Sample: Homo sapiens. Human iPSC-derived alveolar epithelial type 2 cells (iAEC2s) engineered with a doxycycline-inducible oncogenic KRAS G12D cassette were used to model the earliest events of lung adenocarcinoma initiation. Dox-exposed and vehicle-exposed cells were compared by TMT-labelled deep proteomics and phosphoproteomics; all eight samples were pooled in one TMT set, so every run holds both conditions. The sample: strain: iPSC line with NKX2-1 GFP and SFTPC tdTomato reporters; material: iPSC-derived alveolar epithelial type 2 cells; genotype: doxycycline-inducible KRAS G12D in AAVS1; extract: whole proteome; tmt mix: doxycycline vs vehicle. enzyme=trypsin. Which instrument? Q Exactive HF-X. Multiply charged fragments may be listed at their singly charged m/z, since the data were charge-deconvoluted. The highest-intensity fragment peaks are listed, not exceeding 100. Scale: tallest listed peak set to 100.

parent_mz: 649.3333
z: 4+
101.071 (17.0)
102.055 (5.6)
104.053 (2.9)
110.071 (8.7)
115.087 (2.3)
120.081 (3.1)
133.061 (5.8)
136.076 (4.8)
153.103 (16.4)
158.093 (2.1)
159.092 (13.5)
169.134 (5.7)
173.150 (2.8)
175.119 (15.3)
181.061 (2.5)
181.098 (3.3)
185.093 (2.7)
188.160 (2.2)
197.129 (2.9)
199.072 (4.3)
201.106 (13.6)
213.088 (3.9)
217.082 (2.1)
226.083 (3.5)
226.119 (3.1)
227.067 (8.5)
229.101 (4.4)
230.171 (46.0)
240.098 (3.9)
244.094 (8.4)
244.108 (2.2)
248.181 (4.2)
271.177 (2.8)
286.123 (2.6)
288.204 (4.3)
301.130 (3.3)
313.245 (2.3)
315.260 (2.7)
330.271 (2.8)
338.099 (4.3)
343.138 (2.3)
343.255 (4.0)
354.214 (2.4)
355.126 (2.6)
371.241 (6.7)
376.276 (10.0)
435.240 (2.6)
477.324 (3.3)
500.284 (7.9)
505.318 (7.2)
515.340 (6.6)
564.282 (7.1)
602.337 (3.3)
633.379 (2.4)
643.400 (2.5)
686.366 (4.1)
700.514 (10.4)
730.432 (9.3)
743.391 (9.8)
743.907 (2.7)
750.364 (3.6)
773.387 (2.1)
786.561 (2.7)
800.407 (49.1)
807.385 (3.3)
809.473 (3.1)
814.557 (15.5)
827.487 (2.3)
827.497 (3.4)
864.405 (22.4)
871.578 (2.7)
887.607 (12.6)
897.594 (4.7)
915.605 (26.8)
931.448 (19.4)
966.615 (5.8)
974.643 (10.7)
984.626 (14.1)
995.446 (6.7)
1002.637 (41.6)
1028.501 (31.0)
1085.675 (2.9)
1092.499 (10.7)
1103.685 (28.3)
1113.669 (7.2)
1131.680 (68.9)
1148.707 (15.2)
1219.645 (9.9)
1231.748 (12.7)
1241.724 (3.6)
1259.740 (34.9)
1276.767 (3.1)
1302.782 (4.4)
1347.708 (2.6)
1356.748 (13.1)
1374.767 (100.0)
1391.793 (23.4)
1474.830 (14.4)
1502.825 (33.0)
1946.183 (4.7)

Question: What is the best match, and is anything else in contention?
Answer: [+229.1629]-LK[+229.1629]NTSEQDQPMGGWEM[+15.9949]IR
Conf.: 99%

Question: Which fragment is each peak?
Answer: b8 = 1374.767 | b6 = 1131.680 | y7-CH4SO = 800.407 | intact tag = 230.171 | b5 = 1002.637 | b7 = 1259.740 | b9 = 1502.825 | y9-CH4SO = 1028.501 | a6 = 1103.685 | b4 = 915.605 | y7 = 864.405 | y8-CH4SO = 931.448 | immonium Q = 101.071 | b3 = 814.557 | y1 = 175.119 | a9 = 1474.830 | b5-H2O = 984.626 | internal PM-CO = 201.106 | immonium W = 159.092 | b8-H2O = 1356.748 | a7 = 1231.748 | a4 = 887.607 | a5 = 974.643 | y9 = 1092.499 | b2 = 700.514 | y6-CH4SO = 743.391 | internal QD = 244.094 | y4-CH4SO = 500.284 | b6-H2O = 1113.669 | y4 = 564.282 | y3-CH4SO = 371.241 | y8 = 995.446 | immonium E = 102.055 | b4-H2O = 897.594 | internal PM = 229.101 | y2 = 288.204 | internal SE-H2O = 199.072 | y5-CH4SO = 686.366 | b1 = 343.255 | y5 = 750.364 | b7-H2O = 1241.724 | y6 = 807.385 | internal GGW = 301.130 | internal QP = 226.119 | immonium M = 104.053 | y2-NH3 = 271.177 | a1 = 315.260 | a3 = 786.561 | internal PMG = 286.123 | y3 = 435.240 | internal GW = 244.108 | y1-NH3 = 158.093 | internal SE = 217.082